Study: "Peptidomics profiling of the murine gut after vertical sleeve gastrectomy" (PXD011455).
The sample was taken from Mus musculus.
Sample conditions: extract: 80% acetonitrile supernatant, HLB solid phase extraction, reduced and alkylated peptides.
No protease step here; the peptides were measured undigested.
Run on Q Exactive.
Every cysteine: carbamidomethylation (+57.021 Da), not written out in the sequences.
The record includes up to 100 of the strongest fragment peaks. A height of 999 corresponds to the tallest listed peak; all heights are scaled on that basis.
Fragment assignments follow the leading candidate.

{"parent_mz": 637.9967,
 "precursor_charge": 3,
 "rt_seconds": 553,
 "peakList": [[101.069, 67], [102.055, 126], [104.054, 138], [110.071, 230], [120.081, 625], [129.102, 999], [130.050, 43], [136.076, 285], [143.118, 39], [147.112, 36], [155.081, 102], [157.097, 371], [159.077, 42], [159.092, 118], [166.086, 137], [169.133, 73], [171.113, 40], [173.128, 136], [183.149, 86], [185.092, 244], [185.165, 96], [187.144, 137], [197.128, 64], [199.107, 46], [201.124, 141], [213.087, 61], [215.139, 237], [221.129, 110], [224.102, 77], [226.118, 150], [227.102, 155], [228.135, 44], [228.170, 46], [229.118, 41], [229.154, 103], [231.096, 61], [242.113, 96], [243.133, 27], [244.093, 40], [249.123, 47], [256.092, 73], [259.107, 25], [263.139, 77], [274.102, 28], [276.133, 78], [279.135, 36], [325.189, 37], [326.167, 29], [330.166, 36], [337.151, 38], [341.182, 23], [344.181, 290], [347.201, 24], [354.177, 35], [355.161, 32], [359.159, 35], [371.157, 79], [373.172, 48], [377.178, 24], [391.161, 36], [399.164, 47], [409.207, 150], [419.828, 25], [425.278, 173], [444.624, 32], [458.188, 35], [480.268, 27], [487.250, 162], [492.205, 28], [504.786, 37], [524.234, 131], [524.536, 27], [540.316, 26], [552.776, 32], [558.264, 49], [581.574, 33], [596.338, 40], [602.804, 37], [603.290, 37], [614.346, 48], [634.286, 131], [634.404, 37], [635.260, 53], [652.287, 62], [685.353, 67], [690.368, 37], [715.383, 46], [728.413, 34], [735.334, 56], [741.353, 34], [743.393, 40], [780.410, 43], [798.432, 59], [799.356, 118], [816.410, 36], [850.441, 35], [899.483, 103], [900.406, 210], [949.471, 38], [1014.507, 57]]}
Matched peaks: {"166.086": "y1+", "409.207": "y3+", "524.234": "y4+", "652.287": "y5+", "799.356": "y6+", "900.406": "y7+", "185.092": "b2+", "242.113": "b3+", "458.188": "b5+", "685.353": "b7+", "798.432": "b8+", "899.483": "b9+", "634.286": "y5-H2O+", "635.260": "y5-NH3+", "224.102": "b3-H2O+", "780.410": "b8-H2O+", "743.393": "b14-H2O++", "157.097": "a2+", "256.092": "int(GSE-H2O)", "274.102": "int(GSE)", "371.157": "int(PGSE)", "373.172": "int(GSEV)", "377.178": "int(TFQ)", "391.161": "int(FQD)", "492.205": "int(TFQD)", "102.055": "Imm-E", "120.081": "Imm-F"}
Sequences that fit:
* SPGSEVKITITFQDKDF | high
PTMs: none; Formula: C86H134N20O29; Calculated monoisotopic mass: 1910.9626 Da; Precursor error: +3.0 ppm; Share of listed intensity explained: 34%; Backbone bonds with an ion: 12 of 16; Observed mass: 1910.968 Da; Residues the ladder does not order: S1-P2, S4-E5, V6-K7, K15-D16